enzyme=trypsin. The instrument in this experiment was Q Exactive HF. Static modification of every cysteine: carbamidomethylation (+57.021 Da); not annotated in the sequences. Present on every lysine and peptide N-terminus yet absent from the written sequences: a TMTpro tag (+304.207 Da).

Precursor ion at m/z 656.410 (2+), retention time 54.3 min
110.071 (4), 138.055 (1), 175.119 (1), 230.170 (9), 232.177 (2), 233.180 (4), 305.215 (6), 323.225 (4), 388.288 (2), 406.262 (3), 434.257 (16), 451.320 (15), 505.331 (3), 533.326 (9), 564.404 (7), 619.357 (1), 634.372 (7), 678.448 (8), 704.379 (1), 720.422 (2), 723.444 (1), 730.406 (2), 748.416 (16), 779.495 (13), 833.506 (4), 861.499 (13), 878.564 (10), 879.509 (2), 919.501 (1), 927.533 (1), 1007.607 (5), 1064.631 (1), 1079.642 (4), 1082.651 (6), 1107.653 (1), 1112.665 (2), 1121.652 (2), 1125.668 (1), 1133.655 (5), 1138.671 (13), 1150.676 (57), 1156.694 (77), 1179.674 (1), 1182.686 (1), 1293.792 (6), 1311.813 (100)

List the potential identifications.
EVAGSIK, probability 0.90

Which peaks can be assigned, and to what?
451.320 -> y1, 564.404 -> y2, 779.495 -> y5, 878.564 -> y6, 434.257 -> b1, 533.326 -> b2, 748.416 -> b5, 861.499 -> b6, 730.406 -> b5-H2O, 406.262 -> a1, 505.331 -> a2, 720.422 -> a5, 833.506 -> a6, 1311.813 -> prec, 305.215 -> tag ion

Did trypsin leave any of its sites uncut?
Missed cleavages: none.

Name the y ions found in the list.
y1, y2, y5 and y6.